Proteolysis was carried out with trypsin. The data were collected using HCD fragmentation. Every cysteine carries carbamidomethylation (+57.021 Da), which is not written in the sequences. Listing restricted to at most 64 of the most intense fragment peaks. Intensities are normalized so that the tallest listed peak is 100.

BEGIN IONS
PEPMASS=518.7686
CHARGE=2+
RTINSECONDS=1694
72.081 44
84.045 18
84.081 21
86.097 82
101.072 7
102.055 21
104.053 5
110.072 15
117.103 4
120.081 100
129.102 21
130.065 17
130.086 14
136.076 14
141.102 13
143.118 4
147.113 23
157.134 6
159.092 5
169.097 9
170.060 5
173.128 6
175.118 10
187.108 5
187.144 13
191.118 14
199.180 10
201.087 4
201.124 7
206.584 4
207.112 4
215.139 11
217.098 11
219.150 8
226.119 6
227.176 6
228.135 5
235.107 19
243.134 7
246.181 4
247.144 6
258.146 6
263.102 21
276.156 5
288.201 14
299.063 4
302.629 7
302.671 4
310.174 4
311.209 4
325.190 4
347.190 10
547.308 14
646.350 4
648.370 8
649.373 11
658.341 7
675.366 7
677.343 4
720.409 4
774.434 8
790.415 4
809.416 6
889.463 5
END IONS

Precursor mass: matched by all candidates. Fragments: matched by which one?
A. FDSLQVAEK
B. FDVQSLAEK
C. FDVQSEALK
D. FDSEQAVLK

B; FDVQSLAEK. In terms of matched b and y ions, the counts are 6 for A, 8 for B, 6 for C and 4 for D.

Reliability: almost certain, 99%
Ion assignments:
immonium V	72.08
immonium E-H2O	84.05
immonium K-NH3	84.08
immonium L/I	86.10
immonium Q	101.07
immonium E	102.06
immonium F	120.08
y1-H2O+	129.10
y1-NH3+	130.09
y1+	147.11
internal SL-CO	173.13
internal AE	201.09
internal SL	201.12
internal VQ	228.14
a2+	235.11
y2-H2O+	258.15
b2+	263.10
y2+	276.16
y3+	347.19
y5+	547.31
y6-NH3+	658.34
y6+	675.37
y7+	774.43
y8+	889.46